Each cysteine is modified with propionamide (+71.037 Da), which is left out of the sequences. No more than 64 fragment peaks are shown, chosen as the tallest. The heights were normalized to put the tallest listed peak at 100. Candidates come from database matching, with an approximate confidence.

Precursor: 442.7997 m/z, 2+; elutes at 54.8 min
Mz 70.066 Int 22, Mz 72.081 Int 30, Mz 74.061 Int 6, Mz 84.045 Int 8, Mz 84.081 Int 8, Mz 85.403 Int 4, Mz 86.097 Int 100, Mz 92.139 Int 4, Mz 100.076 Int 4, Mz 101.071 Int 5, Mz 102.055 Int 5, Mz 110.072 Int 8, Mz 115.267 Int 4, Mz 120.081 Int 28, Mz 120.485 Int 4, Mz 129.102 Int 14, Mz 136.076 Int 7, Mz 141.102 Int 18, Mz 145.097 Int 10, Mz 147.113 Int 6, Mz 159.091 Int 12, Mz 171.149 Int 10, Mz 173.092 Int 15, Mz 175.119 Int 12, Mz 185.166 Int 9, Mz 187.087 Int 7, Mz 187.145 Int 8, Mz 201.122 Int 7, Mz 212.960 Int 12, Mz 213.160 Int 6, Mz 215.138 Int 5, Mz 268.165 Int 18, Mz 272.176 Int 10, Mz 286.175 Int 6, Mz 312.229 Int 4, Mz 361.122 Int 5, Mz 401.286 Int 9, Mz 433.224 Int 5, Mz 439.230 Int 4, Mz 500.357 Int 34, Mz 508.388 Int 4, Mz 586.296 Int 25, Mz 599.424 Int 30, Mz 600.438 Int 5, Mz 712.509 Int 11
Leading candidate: ATLVVLLR (prob. 0.99)
Elemental formula: C41H77N11O10
Theoretical neutral mass: 883.5855 Da
Explained intensity: 55%
Backbone bonds with an ion: 5 of 7
Organism: Bos taurus
Precursor neutral mass: 883.585 Da
Order not fixed by the main ion series: A1-T2
Marked peaks: 72.081 is imm V; 74.061 is imm T; 86.097 is imm L/I; 145.097 is a2+; 173.092 is b2+; 175.119 is y1+; 185.166 is LV-CO internal; 187.145 is TL-CO internal; 213.160 is LV internal; 215.138 is TL internal; 268.165 is b3-H2O+; 286.175 is b3+; 312.229 is LVV internal; 401.286 is y3+; 500.357 is y4+; 599.424 is y5+; 712.509 is y6+

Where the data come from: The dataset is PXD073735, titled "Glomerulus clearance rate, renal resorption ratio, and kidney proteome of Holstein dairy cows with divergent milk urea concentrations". The sample was prepared from Bos taurus. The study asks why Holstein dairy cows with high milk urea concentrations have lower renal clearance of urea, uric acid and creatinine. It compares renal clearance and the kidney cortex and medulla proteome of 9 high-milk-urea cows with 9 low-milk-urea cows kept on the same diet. Sample conditions: strain: German Holstein; material: kidney cortex and medulla; medium: total mixed ration, 15% crude protein. Proteins were subjected to digestion with trypsin. The instrument used was Q Exactive HF.